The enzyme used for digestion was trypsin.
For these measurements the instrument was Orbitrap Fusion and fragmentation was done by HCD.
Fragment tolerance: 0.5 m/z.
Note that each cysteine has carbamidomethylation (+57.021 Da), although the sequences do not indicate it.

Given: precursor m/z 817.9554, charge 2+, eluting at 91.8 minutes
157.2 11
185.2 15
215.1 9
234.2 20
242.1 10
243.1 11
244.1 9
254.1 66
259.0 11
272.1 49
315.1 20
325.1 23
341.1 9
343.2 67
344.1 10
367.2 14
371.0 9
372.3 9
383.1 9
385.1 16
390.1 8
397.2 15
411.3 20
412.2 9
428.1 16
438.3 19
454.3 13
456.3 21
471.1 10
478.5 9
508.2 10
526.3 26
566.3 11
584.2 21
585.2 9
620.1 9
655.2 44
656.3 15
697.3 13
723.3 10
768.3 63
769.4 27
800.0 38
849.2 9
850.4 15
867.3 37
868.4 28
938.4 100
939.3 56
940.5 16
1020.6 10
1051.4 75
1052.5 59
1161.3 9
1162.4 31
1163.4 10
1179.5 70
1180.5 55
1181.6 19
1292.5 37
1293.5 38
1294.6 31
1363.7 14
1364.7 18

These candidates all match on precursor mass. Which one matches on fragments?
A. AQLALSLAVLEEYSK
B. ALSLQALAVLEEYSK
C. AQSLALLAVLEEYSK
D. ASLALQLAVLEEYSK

D, namely ASLALQLAVLEEYSK.

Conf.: near certain
Peak labels: 234.2 y2, 397.2 y3, 655.2 y5, 867.3 y7, 938.4 y8, 1051.4 y9, 1179.5 y10, 1292.5 y11, 1363.7 y12, 272.1 b3, 343.2 b4, 456.3 b5, 584.2 b6, 697.3 b7, 508.2 y4-H2O, 254.1 b3-H2O, 325.1 b4-H2O, 438.3 b5-H2O, 566.3 b6-H2O, 315.1 a4, 428.1 a5, 526.3 y4 or y9^2, 768.3 y6 or b8, 850.4 b9-NH3 or y7-NH3, 585.2 b6 13C, 656.3 y5 13C, 939.3 y8 13C, 1052.5 y9 13C, 1180.5 y10 13C